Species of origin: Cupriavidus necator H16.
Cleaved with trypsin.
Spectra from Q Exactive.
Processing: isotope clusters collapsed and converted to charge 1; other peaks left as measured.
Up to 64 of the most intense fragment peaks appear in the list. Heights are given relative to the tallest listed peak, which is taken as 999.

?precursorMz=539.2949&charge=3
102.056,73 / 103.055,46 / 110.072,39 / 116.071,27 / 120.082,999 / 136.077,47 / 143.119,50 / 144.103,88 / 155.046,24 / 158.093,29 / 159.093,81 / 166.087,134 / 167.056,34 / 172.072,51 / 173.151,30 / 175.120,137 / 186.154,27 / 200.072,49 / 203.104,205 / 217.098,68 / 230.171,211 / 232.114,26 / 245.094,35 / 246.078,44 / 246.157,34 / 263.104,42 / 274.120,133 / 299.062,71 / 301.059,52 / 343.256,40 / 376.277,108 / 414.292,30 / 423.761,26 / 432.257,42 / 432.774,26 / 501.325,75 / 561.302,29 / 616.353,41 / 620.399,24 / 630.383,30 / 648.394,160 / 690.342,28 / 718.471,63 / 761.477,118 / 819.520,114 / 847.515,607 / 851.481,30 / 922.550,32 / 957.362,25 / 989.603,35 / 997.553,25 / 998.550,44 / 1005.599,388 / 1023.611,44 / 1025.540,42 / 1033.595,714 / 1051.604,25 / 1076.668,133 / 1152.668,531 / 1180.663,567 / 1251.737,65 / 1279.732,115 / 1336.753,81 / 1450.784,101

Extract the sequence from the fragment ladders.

In neutral form, the 3+ precursor at m/z 539.2949 has a mass of 1614.863 Da.

Start at 1.007 (a proton) and follow the b series from the N-terminus:
b2 718.471: +717.464 = a mass that would fit K(+229.16) + M, after taking off the terminal +229.16
b3 847.515: +129.044 = E
b4 1033.595: +186.080 = W
b5 1180.663: +147.068 = F
b6 1279.732: +99.069 = V
b7 1336.753: +57.021 = G
b8 1450.784: +114.031 = N
Delta (MH+ - H2O - last b): 147.08 = F

That gives [717.464 Da]EWFVGNF; these steps do not settle the rest.

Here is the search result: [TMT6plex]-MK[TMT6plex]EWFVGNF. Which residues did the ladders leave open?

717.464 = [TMT6plex]-MK[TMT6plex] (calculated 717.461)
The peptide's calculated mass is 1614.863 Da.

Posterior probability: 99%
Fragment assignments:
166.087	y1 +F
718.471	b2 +[TMT6plex]-MK[TMT6plex]
847.515	b3 +E
1033.595	b4 +W
1180.663	b5 +F
1279.732	b6 +V
1336.753	b7 +G
1450.784	b8 +N
263.104	y2-NH3
819.520	a3
1005.599	a4
1152.668	a5
1251.737	a6
172.072	internal-GN
102.056	immonium E
120.082	immonium F
159.093	immonium W
230.171	intact tag